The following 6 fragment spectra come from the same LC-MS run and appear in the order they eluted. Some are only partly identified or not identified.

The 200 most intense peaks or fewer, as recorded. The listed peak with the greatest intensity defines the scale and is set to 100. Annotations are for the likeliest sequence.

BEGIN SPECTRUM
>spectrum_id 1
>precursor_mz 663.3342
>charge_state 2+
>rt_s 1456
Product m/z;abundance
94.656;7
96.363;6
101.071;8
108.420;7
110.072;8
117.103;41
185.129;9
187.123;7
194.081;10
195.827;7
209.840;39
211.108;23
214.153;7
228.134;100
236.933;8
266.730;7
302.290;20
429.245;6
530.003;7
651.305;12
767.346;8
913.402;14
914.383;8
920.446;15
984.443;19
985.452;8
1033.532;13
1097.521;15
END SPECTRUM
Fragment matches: 651.305 -> y6, 913.402 -> y8 +FD, 984.443 -> y9 +A, 1097.521 -> y10 +I, 228.134 -> b2 +VQ, 429.245 -> y4-H2O, 920.446 -> y9-CH4SO, 211.108 -> b2-NH3, 185.129 -> int IA, 101.071 -> imm. Q, 985.452 -> y9 isotope
Sequence: VQIAFDGM(ox)TQAK at M+1 (0.90)

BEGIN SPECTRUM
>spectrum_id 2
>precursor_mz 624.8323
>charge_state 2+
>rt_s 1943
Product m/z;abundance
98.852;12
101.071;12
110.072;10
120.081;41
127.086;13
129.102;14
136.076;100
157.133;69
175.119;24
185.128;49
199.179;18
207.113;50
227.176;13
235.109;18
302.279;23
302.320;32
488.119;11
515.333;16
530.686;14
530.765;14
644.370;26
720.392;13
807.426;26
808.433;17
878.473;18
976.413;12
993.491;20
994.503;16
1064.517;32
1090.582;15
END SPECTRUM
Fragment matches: 175.119 -> y1 +R, 515.333 -> y5, 644.370 -> y6 +E, 807.426 -> y7 +Y, 878.473 -> y8 +A, 993.491 -> y9 +D, 1064.517 -> y10 +A, 185.128 -> b2 +AL, 157.133 -> a2, 207.113 -> int AY-CO, 235.109 -> int AY, 136.076 -> imm. Y, 808.433 -> y7 isotope, 994.503 -> y9 isotope
Sequence: ALADAYEAGLVR (0.99)

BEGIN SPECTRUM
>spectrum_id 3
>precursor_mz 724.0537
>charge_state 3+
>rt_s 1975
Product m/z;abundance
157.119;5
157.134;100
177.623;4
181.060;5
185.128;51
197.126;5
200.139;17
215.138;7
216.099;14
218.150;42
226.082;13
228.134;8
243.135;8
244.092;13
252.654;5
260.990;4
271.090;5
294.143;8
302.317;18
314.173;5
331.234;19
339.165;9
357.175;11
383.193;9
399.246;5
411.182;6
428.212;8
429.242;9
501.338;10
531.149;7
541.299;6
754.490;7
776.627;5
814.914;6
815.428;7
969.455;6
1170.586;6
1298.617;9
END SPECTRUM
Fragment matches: 218.150 -> y2 +AK, 331.234 -> y3 +I, 501.338 -> y5 +AV, 185.128 -> b2 +AL, 314.173 -> b3 +E, 428.212 -> b4 +N, 541.299 -> b5 +L, 200.139 -> y2-H2O, 411.182 -> b4-NH3, 157.134 -> a2, 197.126 -> int PV, 215.138 -> int LE-CO, 216.099 -> int EN-CO, 226.082 -> int EN-H2O, 228.134 -> int NL, 243.135 -> int LE, 244.092 -> int EN, 339.165 -> int LEN-H2O, 357.175 -> int LEN
Sequence: ALENLETVSDRPVEDAVIAK at M+1 (0.90)

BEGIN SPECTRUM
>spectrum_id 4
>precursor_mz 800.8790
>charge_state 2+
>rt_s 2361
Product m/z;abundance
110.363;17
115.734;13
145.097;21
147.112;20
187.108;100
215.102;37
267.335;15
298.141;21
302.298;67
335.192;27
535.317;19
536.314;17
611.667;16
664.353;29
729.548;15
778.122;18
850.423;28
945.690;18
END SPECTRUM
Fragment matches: 147.112 -> y1 +K, 335.192 -> y3 +ST, 535.317 -> y5 +SI, 664.353 -> y6 +E, 850.423 -> y7 +W, 215.102 -> b2 +DV, 298.141 -> b3-H2O, 187.108 -> a2
Sequence: DVTASNYWESISTK (0.90)

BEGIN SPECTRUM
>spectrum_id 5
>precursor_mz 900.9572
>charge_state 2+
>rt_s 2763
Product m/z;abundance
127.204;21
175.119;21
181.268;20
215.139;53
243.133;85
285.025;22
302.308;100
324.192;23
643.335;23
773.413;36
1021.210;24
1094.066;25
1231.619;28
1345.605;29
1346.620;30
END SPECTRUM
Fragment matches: 175.119 -> y1 +R, 773.413 -> y6, 1345.605 -> y11, 243.133 -> b2 +EL, 324.192 -> b3-H2O, 215.139 -> a2, 1346.620 -> y11 isotope
Sequence: ELVLDEDNVLQEVER at M+1 (0.90)

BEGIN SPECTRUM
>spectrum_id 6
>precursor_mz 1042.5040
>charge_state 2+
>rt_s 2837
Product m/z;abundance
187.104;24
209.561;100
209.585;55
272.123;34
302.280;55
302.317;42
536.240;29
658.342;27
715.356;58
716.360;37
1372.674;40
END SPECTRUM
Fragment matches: 658.342 -> y6, 715.356 -> y7 +G, 1372.674 -> y13, 272.123 -> b3 +DGV, 716.360 -> y7 isotope
Sequence: DGVEYFSTNIELGPEGVEK at M+1 (0.60)

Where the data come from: Species listed for the study: Hordeum vulgare and Rhizopus arrhizus. Recorded for this sample: treatment: solid-state fermentation with Rhizopus oryzae; material: brewer's spent grain. Digested with trypsin. Precursors were fragmented using HCD; instrument: Q Exactive HF.